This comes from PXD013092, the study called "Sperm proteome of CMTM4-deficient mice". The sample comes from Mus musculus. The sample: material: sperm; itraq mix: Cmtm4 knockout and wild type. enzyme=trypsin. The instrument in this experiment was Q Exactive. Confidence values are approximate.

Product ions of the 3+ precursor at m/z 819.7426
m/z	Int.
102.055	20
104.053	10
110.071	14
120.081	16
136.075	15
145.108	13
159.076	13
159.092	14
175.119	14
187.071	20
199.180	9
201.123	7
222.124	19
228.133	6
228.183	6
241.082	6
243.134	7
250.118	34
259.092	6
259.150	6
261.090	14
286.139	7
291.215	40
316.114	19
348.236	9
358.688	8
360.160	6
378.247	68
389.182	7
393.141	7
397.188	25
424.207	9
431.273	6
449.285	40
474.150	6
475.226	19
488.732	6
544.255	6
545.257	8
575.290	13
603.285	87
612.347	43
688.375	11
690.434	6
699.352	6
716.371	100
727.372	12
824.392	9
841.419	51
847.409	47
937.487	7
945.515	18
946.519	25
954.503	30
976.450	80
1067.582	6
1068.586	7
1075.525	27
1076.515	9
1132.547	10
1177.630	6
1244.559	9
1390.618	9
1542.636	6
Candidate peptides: {"[iTRAQ4plex]-NSEQIMEVGEELINDYASK[iTRAQ4plex]": "99%"}
Modifications: an iTRAQ 4-plex tag on the N-terminus and an iTRAQ 4-plex tag on K19
Theoretical neutral mass: 2456.1985 Da
Explained intensity: 76%
Backbone bonds with an ion: 16 of 18
Taxon: Mus musculus
Residues whose order the peaks leave open: S2-E3
Marked peaks:
  716.37 b5
  603.29 b4
  976.45 b7
  378.25 y2
  841.42 y6
  847.41 b6
  612.35 y4
  291.22 y1
  449.29 y3
  954.50 y7
  1075.53 b8
  187.07 int. GE
  102.06 immonium E
  475.23 b3
  316.11 int. GEE
  136.08 immonium Y
  261.09 int. ME
  575.29 a4
  159.08 int. AS
  145.11 cleaved tag
  727.37 y5
  688.38 a5
  104.05 immonium M
  1132.55 b9
  824.39 y6-NH3
  1390.62 b11
  1244.56 b10-NH3
  393.14 int. NDY
  937.49 y7-NH3
  243.13 int. EL
  1068.59 y8 13C
  286.14 int. EVG
  699.35 b5-NH3
  241.08 int. EE-H2O
  259.09 int. EE
  1067.58 y8
  360.16 int. MEV
  431.27 y3-H2O
  228.13 int. IN
  259.15 b1